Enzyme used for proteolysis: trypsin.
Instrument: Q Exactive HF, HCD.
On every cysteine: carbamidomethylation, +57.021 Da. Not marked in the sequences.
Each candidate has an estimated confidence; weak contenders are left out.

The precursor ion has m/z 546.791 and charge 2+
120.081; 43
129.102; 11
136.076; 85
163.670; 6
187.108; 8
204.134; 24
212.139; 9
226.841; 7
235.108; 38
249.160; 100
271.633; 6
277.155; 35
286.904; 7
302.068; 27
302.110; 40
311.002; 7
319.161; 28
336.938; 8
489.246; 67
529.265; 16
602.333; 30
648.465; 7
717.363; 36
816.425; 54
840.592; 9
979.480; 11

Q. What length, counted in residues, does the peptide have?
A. A total of 10 residues.

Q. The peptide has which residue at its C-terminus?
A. Lysine, i.e. K.

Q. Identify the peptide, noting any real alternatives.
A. IYVDLPGMGK
ID confidence: 99%

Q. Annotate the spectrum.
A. 129.10 -> y(1)-H2O, 136.08 -> Y immonium, 187.11 -> y(2)-NH3, 204.13 -> y(2), 249.16 -> a(2), 277.16 -> b(2), 489.25 -> y(5), 602.33 -> y(6), 717.36 -> y(7), 816.43 -> y(8), 979.48 -> y(9)